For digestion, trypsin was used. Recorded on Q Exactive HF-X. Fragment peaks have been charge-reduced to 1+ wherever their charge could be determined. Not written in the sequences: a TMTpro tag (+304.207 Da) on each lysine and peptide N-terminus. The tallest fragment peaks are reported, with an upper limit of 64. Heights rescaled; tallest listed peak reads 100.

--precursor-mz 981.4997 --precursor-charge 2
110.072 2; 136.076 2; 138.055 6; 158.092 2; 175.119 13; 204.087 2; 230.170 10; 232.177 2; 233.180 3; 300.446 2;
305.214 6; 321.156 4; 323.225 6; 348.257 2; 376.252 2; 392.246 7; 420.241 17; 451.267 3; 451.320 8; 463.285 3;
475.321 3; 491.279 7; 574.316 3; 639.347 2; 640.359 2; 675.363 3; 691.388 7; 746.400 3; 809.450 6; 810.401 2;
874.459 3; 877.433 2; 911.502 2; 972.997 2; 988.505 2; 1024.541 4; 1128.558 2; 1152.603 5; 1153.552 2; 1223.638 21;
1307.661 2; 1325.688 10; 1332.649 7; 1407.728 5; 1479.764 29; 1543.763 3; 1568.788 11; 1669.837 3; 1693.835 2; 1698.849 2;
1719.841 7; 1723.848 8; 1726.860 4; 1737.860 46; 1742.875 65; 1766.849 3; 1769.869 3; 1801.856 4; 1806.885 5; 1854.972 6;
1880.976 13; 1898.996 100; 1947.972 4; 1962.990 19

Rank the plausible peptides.
* DAM(+15.99)TAQNTGISTLYR	99%

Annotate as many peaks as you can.
136.076 is imm(Y); 158.092 is y1-NH3; 175.119 is y1; 305.214 is cleaved tag; 321.156 is y2-NH3; 392.246 is a1; 420.241 is b1; 451.267 is y3; 463.285 is a2; 491.279 is b2; 574.316 is b3-CH4SO; 639.347 is y5; 675.363 is b4-CH4SO; 746.400 is b5-CH4SO; 809.450 is y7; 810.401 is b5; 874.459 is b6-CH4SO; 988.505 is b7-CH4SO; 1024.541 is y9; 1152.603 is y10; 1153.552 is b8; 1223.638 is y11; 1307.661 is y12-NH3; 1407.728 is y13-CH4SO; 1769.869 is b14-H2O

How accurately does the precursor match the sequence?
The m/z should be 981.4997 in theory, so the error is 0.0 ppm.

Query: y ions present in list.
y1, y3, y5, y7, y9, y10 and y11.